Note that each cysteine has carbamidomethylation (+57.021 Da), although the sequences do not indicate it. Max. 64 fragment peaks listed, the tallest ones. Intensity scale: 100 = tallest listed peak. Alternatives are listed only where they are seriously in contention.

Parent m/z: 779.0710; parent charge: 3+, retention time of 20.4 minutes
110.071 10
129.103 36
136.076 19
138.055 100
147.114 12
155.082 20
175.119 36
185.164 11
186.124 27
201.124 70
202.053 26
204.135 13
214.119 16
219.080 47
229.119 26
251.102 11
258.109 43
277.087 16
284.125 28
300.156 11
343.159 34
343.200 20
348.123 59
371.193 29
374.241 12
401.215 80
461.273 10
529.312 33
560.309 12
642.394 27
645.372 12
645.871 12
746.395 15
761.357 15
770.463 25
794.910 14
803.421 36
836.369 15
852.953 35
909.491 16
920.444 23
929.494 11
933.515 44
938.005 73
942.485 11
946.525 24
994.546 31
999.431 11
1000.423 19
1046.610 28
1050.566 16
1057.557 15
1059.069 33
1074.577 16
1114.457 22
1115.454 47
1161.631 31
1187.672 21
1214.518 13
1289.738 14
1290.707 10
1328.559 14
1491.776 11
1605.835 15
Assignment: AM(ox)ELGLVNSDKDIYQLKPER
Confidence in the match: very high
Mass error: +1.0 ppm
Matched intensity: 60%
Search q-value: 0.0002
Protein match: Plasmid-related protein (VC_0490, Q9KUM5)
Protein's organism: Vibrio cholerae
Neutral mass: 2334.191 Da
Order not fixed by the main ion series: A1-M2, S9-D10, P18-E19
Fragment assignments: Imm-Y at 136.076; b2-CH4SO at 155.082; y1 at 175.119; internal VN-CO at 186.124; internal DI-CO at 201.124; internal VN at 214.119; b2 at 219.080; internal DI at 229.119; internal M(ox)E at 277.087; b3-CH4SO at 284.125; internal ELG at 300.156; b3 at 348.123; y3 at 401.215; y4 at 529.312; y5 at 642.394; y10++ at 645.372; y10++ M+1 at 645.871; y12++ at 746.395; y6 at 770.463; y13-NH3++ at 794.910; y13++ at 803.421; y14++ at 852.953; y15++ at 909.491; y16-NH3++ at 929.494; y7 at 933.515; y16++ at 938.005; y17++ at 994.546; y8 at 1046.610; y18-NH3++ at 1050.566; y18++ at 1059.069; y9 at 1161.631; y10 at 1289.738; y12 at 1491.776; y13 at 1605.835
Probable co-eluting peptide: AADIIQGTEVVVNTK (2+, m/z 779.43): y1 at 147.114; b3 at 258.109; b4 at 371.193; y4 at 461.273; y9 at 946.525; y10 at 1074.577; y11 at 1187.672

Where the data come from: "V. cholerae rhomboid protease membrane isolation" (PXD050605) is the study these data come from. The sample derives from Vibrio cholerae O1 biovar El Tor str. N16961. Experimental condition: strain: N16961; material: membrane fraction; fraction: gel band 10. The proteins underwent trypsin digestion. Acquisition instrument: Orbitrap Fusion Lumos.